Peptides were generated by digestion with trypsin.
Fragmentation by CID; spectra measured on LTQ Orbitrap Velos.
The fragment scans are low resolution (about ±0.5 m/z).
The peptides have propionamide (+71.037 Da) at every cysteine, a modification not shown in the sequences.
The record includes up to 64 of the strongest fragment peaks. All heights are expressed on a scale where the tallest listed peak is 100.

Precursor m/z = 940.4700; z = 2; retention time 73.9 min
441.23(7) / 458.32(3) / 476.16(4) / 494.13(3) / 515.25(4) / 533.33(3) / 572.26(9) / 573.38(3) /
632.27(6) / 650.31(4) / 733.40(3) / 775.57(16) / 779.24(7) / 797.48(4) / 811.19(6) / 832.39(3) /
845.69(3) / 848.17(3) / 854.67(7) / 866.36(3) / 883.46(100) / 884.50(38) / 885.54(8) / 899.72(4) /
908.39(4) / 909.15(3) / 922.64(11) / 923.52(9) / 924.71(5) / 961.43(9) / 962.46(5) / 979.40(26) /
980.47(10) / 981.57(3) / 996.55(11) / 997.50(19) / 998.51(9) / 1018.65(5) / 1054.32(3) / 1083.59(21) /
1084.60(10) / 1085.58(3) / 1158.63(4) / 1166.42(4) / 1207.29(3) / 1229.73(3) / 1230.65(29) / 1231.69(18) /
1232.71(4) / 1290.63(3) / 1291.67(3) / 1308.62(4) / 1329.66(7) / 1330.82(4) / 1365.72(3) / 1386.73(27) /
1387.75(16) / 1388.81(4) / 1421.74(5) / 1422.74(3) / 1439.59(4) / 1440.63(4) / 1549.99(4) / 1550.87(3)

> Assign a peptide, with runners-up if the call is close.
#1 TASAYGVM[Oxidation]SIPTLMFFK (high, 99%)

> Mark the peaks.
  441.23 y3
  476.16 b5-H2O
  494.13 b5
  572.26 y4
  573.38 y4+i
  632.27 b7-H2O
  650.31 b7
  775.57 y13(2+)
  779.24 b8-H2O
  797.48 b8
  883.46 y7
  884.50 y7+i
  979.40 b10-H2O
  980.47 b10-H2O+i
  996.55 y8
  997.50 b10
  998.51 b10+i
  1083.59 y9
  1084.60 y9+i
  1230.65 y10
  1231.69 y10+i
  1290.63 b13-H2O
  1308.62 b13
  1329.66 y11
  1330.82 y11+i
  1386.73 y12
  1387.75 y12+i
  1421.74 b14-H2O
  1422.74 b14-H2O+i
  1439.59 b14
  1440.63 b14+i

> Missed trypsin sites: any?
Zero.

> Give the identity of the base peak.
That peak, m/z 883.46, is y7: the last 7 residues (PTLMFFK), charge 1+.

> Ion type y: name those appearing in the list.
y3, y4, y7, y8, y9, y10, y11, y12 and y13.

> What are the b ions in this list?
b5, b7, b8, b10, b13 and b14.